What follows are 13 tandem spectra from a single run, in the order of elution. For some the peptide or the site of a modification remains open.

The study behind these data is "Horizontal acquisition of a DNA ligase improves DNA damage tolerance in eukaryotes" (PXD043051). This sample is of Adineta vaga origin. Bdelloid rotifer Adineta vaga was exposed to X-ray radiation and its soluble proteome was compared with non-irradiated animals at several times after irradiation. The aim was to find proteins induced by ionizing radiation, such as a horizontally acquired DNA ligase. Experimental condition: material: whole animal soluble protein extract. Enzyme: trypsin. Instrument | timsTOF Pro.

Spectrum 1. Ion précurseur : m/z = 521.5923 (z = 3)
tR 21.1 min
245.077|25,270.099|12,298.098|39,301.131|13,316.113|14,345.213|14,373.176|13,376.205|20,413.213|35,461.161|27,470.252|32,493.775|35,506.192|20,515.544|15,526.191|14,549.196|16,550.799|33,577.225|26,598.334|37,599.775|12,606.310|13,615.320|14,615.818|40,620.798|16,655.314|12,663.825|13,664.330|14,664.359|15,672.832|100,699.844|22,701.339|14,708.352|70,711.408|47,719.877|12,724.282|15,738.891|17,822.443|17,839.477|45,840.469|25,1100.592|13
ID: FADENFQIK[+57.0215]HEK
ID confidence: likely
Fragment ions:
245.077 int DE
316.113 int ADE
413.213 y3
493.775 y7^2
506.192 int DENF
550.799 y8^2
577.225 b5
598.334 y4
606.310 y9-18^2
615.320 y9^2
663.825 y10-18^2
664.330 y10-17^2
672.832 y10^2
699.844 y11-17^2
708.352 y11^2
711.408 y5
822.443 y6-17
839.477 y6
1100.592 y8

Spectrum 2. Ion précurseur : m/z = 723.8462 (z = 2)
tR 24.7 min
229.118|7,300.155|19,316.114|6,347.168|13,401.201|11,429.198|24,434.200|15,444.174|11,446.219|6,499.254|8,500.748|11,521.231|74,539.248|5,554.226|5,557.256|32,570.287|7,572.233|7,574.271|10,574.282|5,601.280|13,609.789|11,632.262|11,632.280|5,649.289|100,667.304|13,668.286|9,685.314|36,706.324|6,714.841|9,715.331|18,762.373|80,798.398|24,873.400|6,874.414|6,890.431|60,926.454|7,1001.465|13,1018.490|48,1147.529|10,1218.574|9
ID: no reliable match

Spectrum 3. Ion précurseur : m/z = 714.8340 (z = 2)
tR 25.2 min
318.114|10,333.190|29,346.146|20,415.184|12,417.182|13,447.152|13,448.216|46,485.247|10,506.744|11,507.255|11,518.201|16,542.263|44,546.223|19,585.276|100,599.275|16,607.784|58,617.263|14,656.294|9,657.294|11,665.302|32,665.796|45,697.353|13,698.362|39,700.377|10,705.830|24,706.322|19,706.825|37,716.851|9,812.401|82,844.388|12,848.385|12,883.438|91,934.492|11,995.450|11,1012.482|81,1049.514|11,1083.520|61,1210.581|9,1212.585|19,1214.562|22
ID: VDMAEANLHDSGR[+14.0157]
ID confidence: possible
Runners-up: VDMAEANLHD[+14.0157]SGR - possible
Fragment ions under the best match:
318.114 int DMA
333.190 y3
346.146 b3
417.182 b4
447.152 int DMAE
448.216 y4
506.744 y9^2
542.263 y10^2
546.223 b5
585.276 y5
599.275 y11-17^2
607.784 y11^2
617.263 b6
656.294 y12-18^2
665.302 y12^2
698.362 y6
705.830 precursor-18^2
706.322 precursor-17^2
812.401 y7
844.388 b8
883.438 y8
995.450 y9-17
1012.482 y9
1083.520 y10
1214.562 y11

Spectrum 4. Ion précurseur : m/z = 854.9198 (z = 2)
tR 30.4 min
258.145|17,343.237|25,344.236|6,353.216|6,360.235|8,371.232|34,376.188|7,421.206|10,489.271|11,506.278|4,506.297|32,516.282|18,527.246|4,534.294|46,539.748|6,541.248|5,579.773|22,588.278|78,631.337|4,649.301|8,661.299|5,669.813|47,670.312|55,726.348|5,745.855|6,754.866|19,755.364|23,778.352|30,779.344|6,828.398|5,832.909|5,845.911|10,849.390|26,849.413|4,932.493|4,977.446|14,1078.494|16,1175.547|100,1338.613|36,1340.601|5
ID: SLGLYPTQAEC[+57.0215]EK[+57.0215]R
ID confidence: unlikely
Runners-up: SLGIYPTQAEC[+57.0215]EK[+57.0215]R - unlikely
Fragment ions under the best match:
258.145 b3
353.216 b4-18
360.235 y2
371.232 b4
489.271 y3
506.297 a5
516.282 b5-18
527.246 int PTQAE
534.294 b5
539.748 y8^2
579.773 y9-17^2
588.278 y9^2
631.337 b6
649.301 y4
661.299 y10-17^2
669.813 y10^2
670.312 y10^2 M+1
726.348 y11^2
745.855 y12-18^2
754.866 y12^2
755.364 y12^2 M+1
778.352 y5
845.911 precursor-18^2
849.390 y6
977.446 y7
1078.494 y8
1175.547 y9
1338.613 y10

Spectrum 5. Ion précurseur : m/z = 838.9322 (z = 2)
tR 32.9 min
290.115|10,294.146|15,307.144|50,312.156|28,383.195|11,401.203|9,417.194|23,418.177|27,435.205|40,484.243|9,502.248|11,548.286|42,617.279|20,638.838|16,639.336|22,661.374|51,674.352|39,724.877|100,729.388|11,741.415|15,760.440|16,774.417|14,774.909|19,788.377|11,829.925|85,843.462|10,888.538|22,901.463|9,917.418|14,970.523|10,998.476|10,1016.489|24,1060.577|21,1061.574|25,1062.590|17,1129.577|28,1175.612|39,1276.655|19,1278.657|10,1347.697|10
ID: no reliable match

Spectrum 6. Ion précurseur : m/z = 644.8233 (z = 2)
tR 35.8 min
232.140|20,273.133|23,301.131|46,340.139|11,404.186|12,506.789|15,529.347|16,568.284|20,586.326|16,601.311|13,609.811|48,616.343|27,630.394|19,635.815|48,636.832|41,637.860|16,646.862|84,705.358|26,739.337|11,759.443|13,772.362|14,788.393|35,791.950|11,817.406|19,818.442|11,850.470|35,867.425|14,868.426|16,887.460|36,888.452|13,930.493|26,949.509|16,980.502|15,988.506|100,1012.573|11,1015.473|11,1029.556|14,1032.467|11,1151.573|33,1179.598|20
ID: not identified

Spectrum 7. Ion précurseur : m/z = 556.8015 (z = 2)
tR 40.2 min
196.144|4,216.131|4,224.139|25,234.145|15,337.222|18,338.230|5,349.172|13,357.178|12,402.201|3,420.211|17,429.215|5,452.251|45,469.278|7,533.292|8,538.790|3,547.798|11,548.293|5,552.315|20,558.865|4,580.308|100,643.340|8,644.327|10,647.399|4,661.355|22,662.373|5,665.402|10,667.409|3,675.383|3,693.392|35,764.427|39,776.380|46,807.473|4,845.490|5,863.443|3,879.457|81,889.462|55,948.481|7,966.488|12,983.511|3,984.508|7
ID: no peptide assigned

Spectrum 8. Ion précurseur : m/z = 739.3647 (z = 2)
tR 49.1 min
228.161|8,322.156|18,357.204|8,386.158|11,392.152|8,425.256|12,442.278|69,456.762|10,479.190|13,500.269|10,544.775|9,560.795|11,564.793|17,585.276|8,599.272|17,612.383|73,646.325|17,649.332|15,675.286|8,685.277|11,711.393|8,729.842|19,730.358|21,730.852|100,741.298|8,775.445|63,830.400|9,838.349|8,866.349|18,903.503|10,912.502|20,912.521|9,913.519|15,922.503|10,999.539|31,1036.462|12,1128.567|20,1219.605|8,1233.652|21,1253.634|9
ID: WYESHYGLPLGR
ID confidence: confident
Matched intensity: 70% | Stretches of unproven order: G7-L8, P9-R12
Fragment ions:
322.156 a2
425.256 y4-17
442.278 y4
456.762 y8^2
479.190 b3
500.269 y9^2
564.793 y10^2
612.383 y6
646.325 y11^2
685.277 b5-18
730.358 precursor-18^2
730.852 precursor-17^2
775.445 y7
838.349 a6
866.349 b6
912.502 y8
999.539 y9
1036.462 b8
1128.567 y10

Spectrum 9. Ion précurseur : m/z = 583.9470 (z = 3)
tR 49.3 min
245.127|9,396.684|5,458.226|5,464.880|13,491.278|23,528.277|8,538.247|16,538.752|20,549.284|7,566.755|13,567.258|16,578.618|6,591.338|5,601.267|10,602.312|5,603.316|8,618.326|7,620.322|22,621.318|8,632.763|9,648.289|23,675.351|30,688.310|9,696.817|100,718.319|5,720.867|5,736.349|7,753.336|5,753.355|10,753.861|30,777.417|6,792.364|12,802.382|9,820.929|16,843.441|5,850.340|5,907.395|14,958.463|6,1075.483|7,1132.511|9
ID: FPLP[+15.9949]FGPADGDEGMRK
ID confidence: possible
Fragment ions:
245.127 b2
396.684 y7^2
464.880 y13^3
491.278 y4
538.247 y10^2
538.752 y10^2 M+1
566.755 y11^2
567.258 y11^2 M+1
602.312 y5-18
618.326 b5
620.322 y5
675.351 b6
688.310 y13-17^2
696.817 y13^2
718.319 y6-17
753.355 y14^2
792.364 y7
843.441 b8
907.395 y8
958.463 b9
1075.483 y10
1132.511 y11

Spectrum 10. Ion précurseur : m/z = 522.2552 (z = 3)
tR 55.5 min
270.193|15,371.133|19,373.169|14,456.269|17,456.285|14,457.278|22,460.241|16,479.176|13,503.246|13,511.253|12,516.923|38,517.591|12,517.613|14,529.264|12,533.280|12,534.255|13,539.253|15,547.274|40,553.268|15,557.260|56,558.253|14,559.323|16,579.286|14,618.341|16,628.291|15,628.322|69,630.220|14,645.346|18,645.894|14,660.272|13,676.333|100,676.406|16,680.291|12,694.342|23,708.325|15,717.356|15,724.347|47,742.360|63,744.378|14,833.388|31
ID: no reliable match

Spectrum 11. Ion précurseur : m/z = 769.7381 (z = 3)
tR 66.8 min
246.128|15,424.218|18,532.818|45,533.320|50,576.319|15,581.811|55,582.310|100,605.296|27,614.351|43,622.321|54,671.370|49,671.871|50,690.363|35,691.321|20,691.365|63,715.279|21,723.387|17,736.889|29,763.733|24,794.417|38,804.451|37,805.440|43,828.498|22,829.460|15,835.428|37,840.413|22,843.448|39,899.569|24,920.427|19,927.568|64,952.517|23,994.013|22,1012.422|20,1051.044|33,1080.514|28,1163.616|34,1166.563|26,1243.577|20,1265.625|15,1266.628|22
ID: no peptide assigned

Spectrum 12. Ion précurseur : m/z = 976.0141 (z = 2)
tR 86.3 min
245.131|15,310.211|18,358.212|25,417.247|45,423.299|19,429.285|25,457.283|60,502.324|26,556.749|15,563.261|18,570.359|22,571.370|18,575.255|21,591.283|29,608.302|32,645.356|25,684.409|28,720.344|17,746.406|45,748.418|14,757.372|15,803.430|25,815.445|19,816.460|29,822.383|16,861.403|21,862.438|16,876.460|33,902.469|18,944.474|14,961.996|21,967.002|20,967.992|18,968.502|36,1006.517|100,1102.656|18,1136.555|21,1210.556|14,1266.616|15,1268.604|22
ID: FPLVLNMEPYTLDGVNK via the M+1 peak
ID confidence: confident
Matched intensity: 49% | Stretches of unproven order: F1-P2, P9-Y10, L12-D13, G14-K17
Fragment ions:
245.131 b2
310.211 int PLV
358.212 b3
417.247 y4
423.299 int PLVL
429.285 a4
457.283 b4
570.359 b5
645.356 y6
684.409 b6
746.406 y7
815.445 b7
944.474 b8
967.002 precursor-17^2
1006.517 y9
1266.616 y11

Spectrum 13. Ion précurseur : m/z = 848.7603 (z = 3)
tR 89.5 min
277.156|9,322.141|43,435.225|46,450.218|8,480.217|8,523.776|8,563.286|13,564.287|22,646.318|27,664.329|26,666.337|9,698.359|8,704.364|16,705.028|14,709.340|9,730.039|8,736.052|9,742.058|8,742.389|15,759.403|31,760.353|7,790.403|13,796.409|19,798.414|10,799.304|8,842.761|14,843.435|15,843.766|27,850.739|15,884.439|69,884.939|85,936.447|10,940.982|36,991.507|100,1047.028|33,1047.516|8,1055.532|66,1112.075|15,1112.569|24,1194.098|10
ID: SAYLQTIGN[+0.9840]GLHPDIDIFWTGPK
ID confidence: probable
Matched intensity: 72% | Stretches of unproven order: S1-Y3, G8-N9, G10-K23
Fragment ions:
277.156 int YL
322.141 b3
435.225 b4
563.286 b5
646.318 b6-18
664.329 b6
704.364 y12-18^2
759.403 b7-18
798.414 y14^2
842.761 precursor-18^3
884.439 y16^2
884.939 y16^2 M+1
940.982 y17^2
991.507 y18^2
1047.028 y19-17^2
1055.532 y19^2
1112.075 y20^2
1112.569 y20^2 M+1